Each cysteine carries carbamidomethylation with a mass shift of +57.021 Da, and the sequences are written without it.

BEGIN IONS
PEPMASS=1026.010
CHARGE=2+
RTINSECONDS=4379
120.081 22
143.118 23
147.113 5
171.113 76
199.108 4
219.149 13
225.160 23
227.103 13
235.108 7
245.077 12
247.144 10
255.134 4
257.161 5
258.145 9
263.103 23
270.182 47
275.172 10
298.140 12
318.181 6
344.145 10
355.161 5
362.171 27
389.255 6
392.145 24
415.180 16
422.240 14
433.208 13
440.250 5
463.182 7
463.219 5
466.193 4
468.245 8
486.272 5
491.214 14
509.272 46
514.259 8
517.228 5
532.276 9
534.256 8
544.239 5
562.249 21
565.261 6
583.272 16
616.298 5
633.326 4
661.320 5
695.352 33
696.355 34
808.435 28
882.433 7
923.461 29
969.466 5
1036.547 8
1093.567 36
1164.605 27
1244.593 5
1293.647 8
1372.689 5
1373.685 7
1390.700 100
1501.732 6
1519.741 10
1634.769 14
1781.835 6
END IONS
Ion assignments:
147.113	y1+ +K
275.172	y2+ +Q
422.240	y3+ +F
509.272	y4+ +S
695.352	y5+ +W
808.435	y6+ +L
923.461	y7+ +D
1036.547	y8+ +I
1093.567	y9+ +G
1164.605	y10+ +A
1293.647	y11+ +E
1390.700	y12+ +P
1519.741	y13+ +E
1634.769	y14+ +D
1781.835	y15+ +F
171.113	b2+ +VA
270.182	b3+ +V
532.276	b5+ +FD
661.320	b6+ +E
257.161	y2-H2O+
258.145	y2-NH3+
1372.689	y12-H2O+
1373.685	y12-NH3+
1501.732	y13-H2O+
143.118	a2+
633.326	a6+
199.108	EP-CO internal
219.149	VF-CO internal
227.103	EP internal
235.108	SF internal
245.077	DE internal
247.144	VF internal
263.103	FD internal
298.140	PEA internal
318.181	AVF internal
355.161	PEAG internal
362.171	VFD internal
392.145	FDE internal
433.208	AVFD internal
468.245	PEAGI internal
491.214	VFDE internal
583.272	PEAGID internal
120.081	imm(F)
Assignment: VAVFDEPEAGIDLWSFQK [99%]
Chemical formula: C96H139N21O29
Theoretical neutral mass: 2050.0048 Da
Explained intensity: 80%
Bond coverage: 16 of 17
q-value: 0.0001
Protein: ATP-binding cassette domain-containing protein (GQ588_05125, A0A857DH74)
Observed mass: 2050.005 Da
Order taken from the database: V1-A2

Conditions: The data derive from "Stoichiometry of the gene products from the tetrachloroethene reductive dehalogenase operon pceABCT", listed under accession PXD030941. Biological source: Dehalobacter restrictus. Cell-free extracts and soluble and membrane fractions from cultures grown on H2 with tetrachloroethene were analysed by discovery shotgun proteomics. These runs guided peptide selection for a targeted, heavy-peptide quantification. Digestion of the proteins employed trypsin. Instrument: Orbitrap Exploris 480 (fragmentation by HCD).